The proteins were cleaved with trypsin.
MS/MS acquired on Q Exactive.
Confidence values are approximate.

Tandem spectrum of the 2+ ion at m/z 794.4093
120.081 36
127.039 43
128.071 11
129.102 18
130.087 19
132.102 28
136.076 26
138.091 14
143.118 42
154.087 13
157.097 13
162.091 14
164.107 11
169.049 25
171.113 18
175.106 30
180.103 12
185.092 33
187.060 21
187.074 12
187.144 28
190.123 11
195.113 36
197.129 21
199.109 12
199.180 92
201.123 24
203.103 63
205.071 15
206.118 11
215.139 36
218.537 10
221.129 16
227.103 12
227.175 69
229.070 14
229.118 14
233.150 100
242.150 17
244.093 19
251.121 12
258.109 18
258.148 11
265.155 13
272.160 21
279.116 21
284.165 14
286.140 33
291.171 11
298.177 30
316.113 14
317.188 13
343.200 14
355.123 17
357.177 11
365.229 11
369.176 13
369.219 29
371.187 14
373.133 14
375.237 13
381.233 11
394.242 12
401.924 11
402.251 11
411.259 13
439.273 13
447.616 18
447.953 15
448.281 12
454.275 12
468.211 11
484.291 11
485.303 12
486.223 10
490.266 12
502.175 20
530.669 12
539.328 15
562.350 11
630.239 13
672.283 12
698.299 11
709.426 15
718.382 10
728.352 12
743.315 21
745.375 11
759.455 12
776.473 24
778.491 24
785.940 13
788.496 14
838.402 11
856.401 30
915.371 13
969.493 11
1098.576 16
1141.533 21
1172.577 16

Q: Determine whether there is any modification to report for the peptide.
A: Negative.

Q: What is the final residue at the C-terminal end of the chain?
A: Residue: leucine or isoleucine (L/I).

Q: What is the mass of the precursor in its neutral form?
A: The neutral mass is 1586.804 Da, from (m/z − 1.00728) × 2.

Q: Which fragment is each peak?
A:
132.102  y1+ +L
233.150  y2+ +T
227.175  b2+ +IL
728.352  b7+
856.401  b8+ +Q
969.493  b9+ +L
1141.533  b11+ +GD
215.139  y2-H2O+
838.402  b8-H2O+
199.180  a2+
242.150  int. LAG
258.109  int. AGE
286.140  int. LGD
316.113  int. GEE
355.123  int. EDQ-H2O
357.177  int. DQL
373.133  int. EDQ
486.223  int. EDQL
502.175  int. EEDQ

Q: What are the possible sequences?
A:
1. ILAGEEDQLGDITTL (very high)

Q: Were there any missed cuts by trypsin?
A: Missed sites: 0.

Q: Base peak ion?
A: It is y2+ at m/z 233.150: the last 2 residues (TL), charge 1+.

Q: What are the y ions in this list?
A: y1 and y2.

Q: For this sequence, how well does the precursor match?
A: Calculation gives m/z 794.4092, hence an error of +0.1 ppm.